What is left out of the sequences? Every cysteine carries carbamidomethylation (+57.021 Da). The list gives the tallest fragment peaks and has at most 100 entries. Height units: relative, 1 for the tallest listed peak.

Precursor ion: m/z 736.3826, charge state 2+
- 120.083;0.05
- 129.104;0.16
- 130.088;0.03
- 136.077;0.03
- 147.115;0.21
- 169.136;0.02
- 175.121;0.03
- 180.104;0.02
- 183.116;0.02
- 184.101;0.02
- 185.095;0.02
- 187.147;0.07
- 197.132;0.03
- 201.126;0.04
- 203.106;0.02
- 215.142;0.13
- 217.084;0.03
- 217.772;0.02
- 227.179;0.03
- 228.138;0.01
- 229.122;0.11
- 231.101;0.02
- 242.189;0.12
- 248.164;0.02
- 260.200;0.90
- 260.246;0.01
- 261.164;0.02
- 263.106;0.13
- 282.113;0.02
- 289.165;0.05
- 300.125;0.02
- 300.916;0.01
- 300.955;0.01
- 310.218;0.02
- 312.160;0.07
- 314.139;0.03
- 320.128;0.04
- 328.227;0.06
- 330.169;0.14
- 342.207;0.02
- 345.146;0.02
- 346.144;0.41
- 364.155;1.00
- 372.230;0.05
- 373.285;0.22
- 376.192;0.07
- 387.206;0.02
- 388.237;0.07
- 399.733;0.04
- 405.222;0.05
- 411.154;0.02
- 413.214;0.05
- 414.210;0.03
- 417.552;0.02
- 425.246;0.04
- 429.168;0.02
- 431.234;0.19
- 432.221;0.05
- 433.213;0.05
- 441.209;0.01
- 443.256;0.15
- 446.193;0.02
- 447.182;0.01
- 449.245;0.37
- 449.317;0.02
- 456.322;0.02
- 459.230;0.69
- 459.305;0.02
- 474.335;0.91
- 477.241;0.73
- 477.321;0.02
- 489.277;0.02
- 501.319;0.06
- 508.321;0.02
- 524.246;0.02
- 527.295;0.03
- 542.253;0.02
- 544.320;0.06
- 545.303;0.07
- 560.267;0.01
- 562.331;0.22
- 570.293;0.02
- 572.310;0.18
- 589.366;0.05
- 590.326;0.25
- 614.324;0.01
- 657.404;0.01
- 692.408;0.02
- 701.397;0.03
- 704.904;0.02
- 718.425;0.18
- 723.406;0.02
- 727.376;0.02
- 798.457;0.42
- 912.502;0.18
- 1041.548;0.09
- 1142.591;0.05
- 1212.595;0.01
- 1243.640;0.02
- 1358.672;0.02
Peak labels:
y1 +R	175.121
y2 +N	289.165
y3 +V	388.237
y4 +L	501.319
y6 +EA	701.397
y7 +P	798.457
y7^2	399.733
y8 +N	912.502
y9 +E	1041.548
y10 +T	1142.591
y11 +T	1243.640
y12 +D	1358.672
b2 +ID	229.122
b3 +T	330.169
b5 +TE	560.267
b3-H2O	312.160
b4-H2O	413.214
b5-H2O	542.253
a2	201.126
parent-H2O^2	727.376
Candidate peptides:
1) IDTTENPEALVNR	0.90
Modifications: none
Molecular formula: C61H102N18O24
Monoisotopic mass: 1470.7314 Da
Matched intensity: 15%
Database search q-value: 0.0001
Protein's organism: Carnobacterium maltaromaticum
Observed mass: 1470.751 Da
Residues the ladder does not order: E8-A9

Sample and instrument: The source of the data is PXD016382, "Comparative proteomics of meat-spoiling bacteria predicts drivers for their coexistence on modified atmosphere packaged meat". Sample details: material: bacterial cells; medium: meat simulation medium; time: exponential growth phase. Protein digestion was performed with trypsin. Recorded with HCD fragmentation (instrument: Q Exactive HF-X).